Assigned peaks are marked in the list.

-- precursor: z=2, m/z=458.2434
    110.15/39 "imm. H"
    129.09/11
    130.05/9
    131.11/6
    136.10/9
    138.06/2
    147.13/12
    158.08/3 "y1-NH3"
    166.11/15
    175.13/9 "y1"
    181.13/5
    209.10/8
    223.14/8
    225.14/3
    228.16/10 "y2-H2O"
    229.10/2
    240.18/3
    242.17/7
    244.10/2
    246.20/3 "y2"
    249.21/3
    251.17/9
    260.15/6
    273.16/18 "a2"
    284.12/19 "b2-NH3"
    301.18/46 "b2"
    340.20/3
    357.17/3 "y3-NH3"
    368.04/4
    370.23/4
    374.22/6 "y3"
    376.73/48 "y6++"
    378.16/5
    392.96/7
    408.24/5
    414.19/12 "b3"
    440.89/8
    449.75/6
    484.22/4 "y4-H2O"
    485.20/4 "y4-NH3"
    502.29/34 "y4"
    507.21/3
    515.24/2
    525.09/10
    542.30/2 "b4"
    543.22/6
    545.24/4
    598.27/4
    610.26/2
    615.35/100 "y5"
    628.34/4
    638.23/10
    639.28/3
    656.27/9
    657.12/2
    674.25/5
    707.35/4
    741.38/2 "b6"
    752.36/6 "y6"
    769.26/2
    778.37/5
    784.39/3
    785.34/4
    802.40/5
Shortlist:
- YHLQQAR: 0.99
Explained intensity: 60%
Bonds covered: 6 of 6
Observed mass: 914.472 Da

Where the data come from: Digestion of the proteins employed trypsin. Instrument used: Orbitrap Fusion Lumos. Fragment tolerance: 0.5 m/z.